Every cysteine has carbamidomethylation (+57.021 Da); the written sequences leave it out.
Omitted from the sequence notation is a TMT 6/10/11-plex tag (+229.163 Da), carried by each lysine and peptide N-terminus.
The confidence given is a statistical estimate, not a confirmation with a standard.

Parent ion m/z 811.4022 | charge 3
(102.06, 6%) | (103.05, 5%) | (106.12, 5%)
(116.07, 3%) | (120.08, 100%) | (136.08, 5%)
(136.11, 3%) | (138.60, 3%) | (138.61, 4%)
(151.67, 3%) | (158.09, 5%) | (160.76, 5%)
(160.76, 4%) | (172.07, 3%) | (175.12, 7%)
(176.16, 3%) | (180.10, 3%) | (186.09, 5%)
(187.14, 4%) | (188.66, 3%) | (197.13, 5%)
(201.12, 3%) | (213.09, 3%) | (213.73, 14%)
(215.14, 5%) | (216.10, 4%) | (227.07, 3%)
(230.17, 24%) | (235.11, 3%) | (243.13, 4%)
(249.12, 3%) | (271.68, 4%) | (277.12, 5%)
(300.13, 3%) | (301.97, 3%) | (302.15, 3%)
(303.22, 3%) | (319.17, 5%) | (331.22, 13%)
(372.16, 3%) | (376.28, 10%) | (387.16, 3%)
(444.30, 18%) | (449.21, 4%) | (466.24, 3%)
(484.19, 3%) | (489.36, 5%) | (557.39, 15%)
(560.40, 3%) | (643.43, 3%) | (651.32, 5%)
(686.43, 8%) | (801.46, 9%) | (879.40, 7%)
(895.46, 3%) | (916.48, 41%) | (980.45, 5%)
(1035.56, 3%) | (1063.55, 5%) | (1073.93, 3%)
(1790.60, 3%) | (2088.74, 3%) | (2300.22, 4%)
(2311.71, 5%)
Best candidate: TLLEDDFFEITNNGQFGSR 99%
Modifications: only the fixed ones
Calculated mass: 2431.1859 Da
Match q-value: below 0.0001
Organism: Drosophila melanogaster
Fragment annotation: 175.12 y1 | 319.17 y3 | 466.24 y4 | 651.32 y6 | 879.40 y8 | 980.45 y9 | 331.22 b1 | 444.30 b2 | 557.39 b3 | 686.43 b4 | 801.46 b5 | 916.48 b6 | 1063.55 b7 | 158.09 y1-NH3 | 302.15 y3-NH3 | 449.21 y4-NH3 | 303.22 a1 | 1035.56 a7 | 172.07 internal-NG | 186.09 internal-GQ | 187.14 internal-IT-CO | 197.13 internal-IT-H2O | 215.14 internal-IT | 216.10 internal-TN | 243.13 internal-LE | 249.12 internal-FE-CO | 277.12 internal-FE | 300.13 internal-NGQ | 387.16 internal-TNNG | 102.06 Imm-E | 120.08 Imm-F | 230.17 tag ion

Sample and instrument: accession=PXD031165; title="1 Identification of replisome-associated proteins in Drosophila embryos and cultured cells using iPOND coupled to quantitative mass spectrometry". The sample was taken from Drosophila melanogaster. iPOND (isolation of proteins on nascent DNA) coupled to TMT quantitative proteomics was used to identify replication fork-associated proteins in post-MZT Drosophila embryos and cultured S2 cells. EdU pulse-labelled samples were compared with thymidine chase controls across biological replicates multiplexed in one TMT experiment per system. Sample details: material: whole embryos; time: 3-5 h after egg laying (post-MZT); extract: iPOND streptavidin pull-down of EdU-labelled nascent chromatin; multiplexed conditions: EdU pulse and thymidine chase replicates. enzyme=trypsin. Fragmentation type: HCD.